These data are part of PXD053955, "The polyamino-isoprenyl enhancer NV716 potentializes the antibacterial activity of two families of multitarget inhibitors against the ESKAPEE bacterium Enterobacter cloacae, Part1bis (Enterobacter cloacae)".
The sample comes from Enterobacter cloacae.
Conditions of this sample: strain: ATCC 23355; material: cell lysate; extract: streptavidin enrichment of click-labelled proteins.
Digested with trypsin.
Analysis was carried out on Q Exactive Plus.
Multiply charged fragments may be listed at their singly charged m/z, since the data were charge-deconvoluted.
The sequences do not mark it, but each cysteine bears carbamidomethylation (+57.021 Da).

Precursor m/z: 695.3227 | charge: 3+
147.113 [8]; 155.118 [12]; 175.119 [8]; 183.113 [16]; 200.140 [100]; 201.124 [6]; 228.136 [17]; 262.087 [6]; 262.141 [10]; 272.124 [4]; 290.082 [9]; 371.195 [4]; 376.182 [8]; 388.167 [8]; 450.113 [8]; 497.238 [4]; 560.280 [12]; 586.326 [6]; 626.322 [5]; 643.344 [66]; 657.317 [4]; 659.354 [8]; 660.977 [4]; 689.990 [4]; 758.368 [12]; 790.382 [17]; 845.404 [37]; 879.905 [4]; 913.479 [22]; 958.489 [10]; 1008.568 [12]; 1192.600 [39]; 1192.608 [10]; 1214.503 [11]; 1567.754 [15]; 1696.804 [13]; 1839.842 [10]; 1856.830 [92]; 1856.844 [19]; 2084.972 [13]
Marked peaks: 200.140 = a2, 1856.830 = y16, 643.344 = y6, 1192.600 = y11, 845.404 = y8, 228.136 = b2, 183.113 = int(IS-H2O), 1567.754 = y14, 1696.804 = y15, 758.368 = y7, 958.489 = y9, 262.141 = y2, 290.082 = int(CE), 147.113 = y1, 376.182 = y3, 388.167 = b3, 450.113 = int(CEC), 201.124 = int(IS), 262.087 = int(CE-CO), 586.326 = y5, 626.322 = y6-NH3
Proposed sequence: NICECSKPHISN[Deamidated]GPINDK (prob. 50%); alternatively NICECSKPHISN[Deamidated]GPLNDK (prob. 50%)
The I/L forms fit the peaks equally well.